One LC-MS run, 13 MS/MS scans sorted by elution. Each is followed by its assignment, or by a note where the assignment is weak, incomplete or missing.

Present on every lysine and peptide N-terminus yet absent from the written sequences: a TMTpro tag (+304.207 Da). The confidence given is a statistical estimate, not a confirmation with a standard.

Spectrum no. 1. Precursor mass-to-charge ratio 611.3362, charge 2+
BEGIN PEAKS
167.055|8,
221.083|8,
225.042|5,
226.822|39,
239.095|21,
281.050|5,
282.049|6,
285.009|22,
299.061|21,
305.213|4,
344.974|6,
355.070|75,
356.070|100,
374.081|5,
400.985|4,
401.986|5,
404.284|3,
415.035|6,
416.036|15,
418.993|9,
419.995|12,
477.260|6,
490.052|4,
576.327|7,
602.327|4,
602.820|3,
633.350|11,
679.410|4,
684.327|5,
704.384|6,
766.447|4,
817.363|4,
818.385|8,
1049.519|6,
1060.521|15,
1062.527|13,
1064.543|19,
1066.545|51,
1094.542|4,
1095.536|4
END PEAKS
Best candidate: VFQSHSGR, high
Molecular formula: C47[13C]7H85N15[15N]2O15 | Matched intensity: 5% | Bonds covered: 3 of 7 | Measured neutral mass: 1220.658 Da
Fragment annotation:
y7 818.385
intact tag 305.213
parent-H2O++ 602.327
b3 679.410
b4 766.447
b1 404.284
parent-NH3++ 602.820

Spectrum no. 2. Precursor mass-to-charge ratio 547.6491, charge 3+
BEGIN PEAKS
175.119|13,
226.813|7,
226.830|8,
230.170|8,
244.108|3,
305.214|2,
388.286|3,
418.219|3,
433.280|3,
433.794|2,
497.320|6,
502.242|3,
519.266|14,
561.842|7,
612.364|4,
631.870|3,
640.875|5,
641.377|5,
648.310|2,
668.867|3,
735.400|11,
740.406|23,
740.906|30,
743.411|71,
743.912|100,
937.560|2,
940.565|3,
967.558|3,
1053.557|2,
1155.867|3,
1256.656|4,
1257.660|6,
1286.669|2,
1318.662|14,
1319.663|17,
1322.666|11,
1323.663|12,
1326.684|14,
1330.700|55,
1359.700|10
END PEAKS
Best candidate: QKQETGWR, high
Molecular formula: C60[13C]14H119N17[15N]4O20 | Matched intensity: 14% | Bonds covered: 5 of 7 | Measured neutral mass: 1639.925 Da
Fragment annotation:
y4 519.266
y1 175.119
b4++ 561.842
b3++ 497.320
b6++ isotope 641.377
b6++ 640.875
b5++ 612.364
y3 418.219
y4-NH3 502.242
b6-H2O++ 631.870
y5 648.310
intact tag 305.214

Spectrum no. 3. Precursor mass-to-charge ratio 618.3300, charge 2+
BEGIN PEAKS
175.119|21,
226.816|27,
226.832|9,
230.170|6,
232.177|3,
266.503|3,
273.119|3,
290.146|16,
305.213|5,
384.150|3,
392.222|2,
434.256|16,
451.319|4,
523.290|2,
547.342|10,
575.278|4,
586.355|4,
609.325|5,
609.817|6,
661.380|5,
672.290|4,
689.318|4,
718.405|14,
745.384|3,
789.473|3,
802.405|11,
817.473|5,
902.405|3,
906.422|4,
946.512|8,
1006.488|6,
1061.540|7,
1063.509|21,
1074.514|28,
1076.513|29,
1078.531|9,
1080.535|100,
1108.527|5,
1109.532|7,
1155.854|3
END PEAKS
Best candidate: EINGVEDR, very high
Molecular formula: C45[13C]7H87N13[15N]2O19 | Matched intensity: 34% | Bonds covered: 7 of 7 | Measured neutral mass: 1234.645 Da
Fragment annotation:
y1 175.119
b1 434.256
y2 290.146
b4 718.405
y7 802.405
b2 547.342
b6 946.512
b7 1061.540
parent-NH3++ 609.817
intact tag 305.213
b3 661.380
b5 817.473
parent-H2O++ 609.325
y5 575.278
y6 689.318
y6-NH3 672.290
y2-NH3 273.119
a5 789.473

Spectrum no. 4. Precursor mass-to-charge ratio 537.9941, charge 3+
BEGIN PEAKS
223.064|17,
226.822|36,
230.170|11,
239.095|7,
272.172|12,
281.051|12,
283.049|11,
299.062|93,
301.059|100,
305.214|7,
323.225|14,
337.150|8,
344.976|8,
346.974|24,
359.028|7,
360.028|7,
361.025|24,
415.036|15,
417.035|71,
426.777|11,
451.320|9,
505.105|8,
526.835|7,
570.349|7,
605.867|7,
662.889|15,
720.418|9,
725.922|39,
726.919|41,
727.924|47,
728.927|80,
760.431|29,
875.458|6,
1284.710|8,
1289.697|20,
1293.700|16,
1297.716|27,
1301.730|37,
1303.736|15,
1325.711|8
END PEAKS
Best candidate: KDISSANLR, high
Molecular formula: C57[13C]14H124N16[15N]4O21 | Matched intensity: 10% | Bonds covered: 6 of 8 | Measured neutral mass: 1610.960 Da
Fragment annotation:
y7 760.431
b7++ 662.889
b2++ 426.777
b4++ 526.835
intact tag 305.214
b6++ 605.867
b5++ 570.349
y8 875.458

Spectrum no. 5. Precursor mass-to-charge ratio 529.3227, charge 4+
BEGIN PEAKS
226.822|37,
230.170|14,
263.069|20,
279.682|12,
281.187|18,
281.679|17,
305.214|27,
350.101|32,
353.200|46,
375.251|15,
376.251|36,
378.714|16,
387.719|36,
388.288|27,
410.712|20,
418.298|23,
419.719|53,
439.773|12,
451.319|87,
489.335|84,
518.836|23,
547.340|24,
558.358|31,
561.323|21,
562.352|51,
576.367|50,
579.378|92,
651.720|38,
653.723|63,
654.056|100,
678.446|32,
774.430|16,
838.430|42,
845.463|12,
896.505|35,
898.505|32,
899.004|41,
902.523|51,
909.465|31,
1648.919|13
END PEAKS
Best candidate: IKADAEEAARK, very high
Molecular formula: C74[13C]21H163N19[15N]6O27 | Matched intensity: 16% | Bonds covered: 6 of 10 | Measured neutral mass: 2113.262 Da
Fragment annotation:
y1 451.319
y3+++ 226.822
intact tag 305.214
b4++ 518.836
b1 418.298
y4++ 375.251
y5++ 439.773

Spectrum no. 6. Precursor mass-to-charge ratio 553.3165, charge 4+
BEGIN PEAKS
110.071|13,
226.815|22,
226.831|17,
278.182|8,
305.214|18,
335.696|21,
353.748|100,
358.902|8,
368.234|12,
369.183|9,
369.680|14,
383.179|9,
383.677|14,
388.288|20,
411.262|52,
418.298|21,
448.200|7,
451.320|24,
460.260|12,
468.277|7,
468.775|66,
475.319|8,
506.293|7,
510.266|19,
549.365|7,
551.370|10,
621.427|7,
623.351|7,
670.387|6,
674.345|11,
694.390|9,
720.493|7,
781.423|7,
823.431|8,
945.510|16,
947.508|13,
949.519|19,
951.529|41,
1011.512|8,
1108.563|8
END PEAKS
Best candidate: IHDKPSTEAITSFR, very high
Molecular formula: C86[13C]14H162N22[15N]4O29 | Matched intensity: 24% | Bonds covered: 9 of 13 | Measured neutral mass: 2209.237 Da
Fragment annotation:
b1 418.298
b3++ 335.696
y4 510.266
intact tag 305.214
imm(H) 110.071
b4+++ 368.234
y6 694.390
y7 823.431
y9 1011.512
y10 1108.563
b2++ 278.182
b8+++ 506.293
y5 623.351
b3 670.387

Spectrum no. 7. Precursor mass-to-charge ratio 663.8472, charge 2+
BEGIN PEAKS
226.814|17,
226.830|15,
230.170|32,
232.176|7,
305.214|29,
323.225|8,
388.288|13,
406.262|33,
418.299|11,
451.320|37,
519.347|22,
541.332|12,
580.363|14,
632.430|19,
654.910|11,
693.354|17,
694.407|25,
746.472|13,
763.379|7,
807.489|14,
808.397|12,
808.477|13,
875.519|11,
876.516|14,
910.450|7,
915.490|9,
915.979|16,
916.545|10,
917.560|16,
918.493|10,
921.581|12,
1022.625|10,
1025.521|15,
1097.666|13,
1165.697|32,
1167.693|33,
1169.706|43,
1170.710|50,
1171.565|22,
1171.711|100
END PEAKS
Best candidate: VDDEFIER, high
Molecular formula: C52[13C]7H92N12[15N]2O20 | Matched intensity: 9% | Bonds covered: 4 of 7 | Measured neutral mass: 1325.680 Da
Fragment annotation:
intact tag 305.214
y5 693.354
y6 808.397
b4 763.379
b5 910.450

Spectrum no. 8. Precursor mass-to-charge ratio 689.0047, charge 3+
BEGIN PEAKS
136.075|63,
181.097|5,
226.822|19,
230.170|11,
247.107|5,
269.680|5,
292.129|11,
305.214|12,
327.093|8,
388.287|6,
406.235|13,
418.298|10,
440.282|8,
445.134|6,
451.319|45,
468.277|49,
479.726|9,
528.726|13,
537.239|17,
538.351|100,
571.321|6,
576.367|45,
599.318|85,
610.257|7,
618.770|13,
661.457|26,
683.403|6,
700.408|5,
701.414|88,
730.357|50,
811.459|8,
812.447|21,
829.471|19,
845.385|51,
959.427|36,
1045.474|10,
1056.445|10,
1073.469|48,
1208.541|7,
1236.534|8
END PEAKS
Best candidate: YMMDNNYQYSK, very high
Molecular formula: C79[13C]14H139N17[15N]4O27S2 | Matched intensity: 79% | Bonds covered: 10 of 10 | Measured neutral mass: 2063.992 Da
Fragment annotation:
y2 538.351
y3 701.414
b2 599.318
imm(Y) 136.075
b4 845.385
b3 730.357
b1 468.277
b6 1073.469
y1 451.319
b5 959.427
y4-NH3 812.447
y4 829.471
y4-H2O++ 406.235
intact tag 305.214
internal-YQ 292.129
b6-NH3 1056.445
a6 1045.474
a1 440.282
y4-H2O 811.459
b7 1236.534
a7 1208.541
a2 571.321
y3-H2O 683.403
y2++ 269.680

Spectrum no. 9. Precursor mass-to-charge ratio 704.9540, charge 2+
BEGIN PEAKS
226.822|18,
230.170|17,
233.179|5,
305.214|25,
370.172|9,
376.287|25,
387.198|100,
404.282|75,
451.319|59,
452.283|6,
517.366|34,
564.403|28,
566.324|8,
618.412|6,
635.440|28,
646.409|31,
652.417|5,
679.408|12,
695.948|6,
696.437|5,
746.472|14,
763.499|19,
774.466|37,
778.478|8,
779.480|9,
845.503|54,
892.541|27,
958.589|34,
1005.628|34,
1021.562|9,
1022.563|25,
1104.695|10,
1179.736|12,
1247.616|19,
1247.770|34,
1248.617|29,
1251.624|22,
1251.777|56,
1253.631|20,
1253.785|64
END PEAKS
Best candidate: VIEQAIK, moderate; VIEQALK, very low
The sequence fits with Ile and with Leu.
Measured neutral mass: 1407.893 Da
Fragment annotation for the first candidate:
b1 404.282
y1 451.319
b5 845.503
b4 774.466
b6 958.589
b2 517.366
y6 1005.628
b3 646.409
y2 564.403
y3 635.440
y5 892.541
intact tag 305.214
a1 376.287
y4 763.499
y4-NH3 746.472
parent-H2O++ 695.948
a3 618.412
parent-NH3++ 696.437
Probable second peptide in the scan: FNLVQDPDR (2+, m/z 704.38): y3 387.198, b2 566.324, b3 679.408, b4 778.478, b6 1021.562

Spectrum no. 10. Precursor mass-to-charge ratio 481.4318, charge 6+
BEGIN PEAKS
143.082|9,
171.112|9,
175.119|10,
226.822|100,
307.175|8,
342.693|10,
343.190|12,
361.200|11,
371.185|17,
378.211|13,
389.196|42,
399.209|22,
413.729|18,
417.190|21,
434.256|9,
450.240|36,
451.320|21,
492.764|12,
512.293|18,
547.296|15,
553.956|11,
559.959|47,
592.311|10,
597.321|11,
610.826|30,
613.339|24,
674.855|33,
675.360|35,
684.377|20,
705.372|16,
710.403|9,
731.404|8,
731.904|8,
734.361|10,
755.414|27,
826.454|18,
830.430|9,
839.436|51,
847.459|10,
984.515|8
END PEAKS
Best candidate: YELHHHVQITDPAIVAAATLSHR, very high
Molecular formula: C123[13C]7H204N36[15N]2O36 | Matched intensity: 65% | Bonds covered: 16 of 22 | Measured neutral mass: 2882.547 Da
Fragment annotation:
b11++ 839.436
b11+++ 559.959
b8+++ 450.240
b8++ isotope 675.360
b8++ 674.855
b7++ 610.826
y7 755.414
y5 613.339
y3 399.209
y6 684.377
y8++ 413.729
y4 512.293
y8 826.454
y7++ 378.211
b5++ 492.764
b2 597.321
y6++ 342.693
b12+++ 592.311
y1 175.119
b4 847.459
internal-AA 143.082
b11-H2O++ 830.430
internal-VA 171.112
b3 710.403
b5 984.515
b9++ isotope 731.904
y5++ 307.175
b9++ 731.404

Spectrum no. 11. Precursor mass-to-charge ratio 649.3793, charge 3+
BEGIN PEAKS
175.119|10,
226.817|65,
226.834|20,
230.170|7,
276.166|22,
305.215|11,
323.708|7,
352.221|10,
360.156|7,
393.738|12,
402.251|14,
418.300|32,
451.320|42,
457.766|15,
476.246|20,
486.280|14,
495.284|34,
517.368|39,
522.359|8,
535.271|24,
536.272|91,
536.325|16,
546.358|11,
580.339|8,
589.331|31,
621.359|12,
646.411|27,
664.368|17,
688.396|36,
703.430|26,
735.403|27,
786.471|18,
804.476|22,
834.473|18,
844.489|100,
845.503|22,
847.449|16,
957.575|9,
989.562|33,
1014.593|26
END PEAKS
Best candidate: LVEGTQGIGVVLAETR, very high
Molecular formula: C79[13C]7H149N21[15N]2O27 | Matched intensity: 47% | Bonds covered: 13 of 15 | Measured neutral mass: 1945.116 Da
Fragment annotation:
y8 844.489
b2 517.368
y6 688.396
b7 989.562
b1 418.300
y5 589.331
b3 646.411
b4 703.430
y10 1014.593
b5 804.476
y2 276.166
y4 476.246
b5-H2O 786.471
intact tag 305.215
y1 175.119
y9 957.575

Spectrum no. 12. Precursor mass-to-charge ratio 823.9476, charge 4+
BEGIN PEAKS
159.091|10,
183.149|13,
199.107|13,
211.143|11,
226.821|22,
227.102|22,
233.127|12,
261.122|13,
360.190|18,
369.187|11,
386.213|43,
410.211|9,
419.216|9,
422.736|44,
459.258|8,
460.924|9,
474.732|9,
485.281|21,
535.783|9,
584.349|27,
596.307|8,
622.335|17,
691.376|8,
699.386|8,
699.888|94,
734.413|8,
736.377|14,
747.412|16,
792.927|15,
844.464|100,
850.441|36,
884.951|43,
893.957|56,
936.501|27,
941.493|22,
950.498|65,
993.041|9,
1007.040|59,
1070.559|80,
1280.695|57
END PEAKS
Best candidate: STENTEKWDSLLPLPEPYVVPGGR, very high
Molecular formula: C137[13C]14H236N32[15N]4O45 | Matched intensity: 90% | Bonds covered: 14 of 23 | Measured neutral mass: 3291.761 Da
Fragment annotation:
y8 844.464
b7++ 699.888
y10 1070.559
b11++ 950.498
b12++ 1007.040
y12 1280.695
b10++ 893.957
y8++ 422.736
b10-H2O++ 884.951
y4 386.213
b9++ 850.441
y6 584.349
b11-H2O++ 941.493
internal-PE 227.102
y5 485.281
internal-PYV 360.190
b3 622.335
y7 747.412
b8++ 792.927
b4 736.377
internal-PE-CO 199.107
internal-PY 261.122
internal-LP-CO 183.149
internal-PY-CO 233.127
internal-LP 211.143
y4-NH3 369.187
imm(W) 159.091
y10++ 535.783
internal-PYVV 459.258
internal-KWD 734.413
b7-NH3++ 691.376

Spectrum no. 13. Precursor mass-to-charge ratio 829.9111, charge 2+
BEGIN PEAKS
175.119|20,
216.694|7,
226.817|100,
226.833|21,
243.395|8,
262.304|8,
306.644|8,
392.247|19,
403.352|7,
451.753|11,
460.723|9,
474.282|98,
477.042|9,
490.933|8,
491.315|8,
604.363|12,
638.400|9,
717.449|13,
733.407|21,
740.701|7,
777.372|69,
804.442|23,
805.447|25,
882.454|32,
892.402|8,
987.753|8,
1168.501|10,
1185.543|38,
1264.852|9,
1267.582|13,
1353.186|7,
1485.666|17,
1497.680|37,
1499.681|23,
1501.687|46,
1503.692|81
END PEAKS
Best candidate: SVFEDMGDWLR, very high
Molecular formula: C68[13C]7H112N16[15N]2O22S | Matched intensity: 37% | Bonds covered: 6 of 10 | Measured neutral mass: 1657.808 Da
Fragment annotation:
y3 474.282
y6 777.372
b8 1185.543
b5 882.454
y1 175.119
b1 392.247
y10 1267.582
y9 1168.501
b2 491.315
y7 892.402

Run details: The proteins were cleaved with trypsin. Analysis was carried out on Orbitrap Fusion Lumos.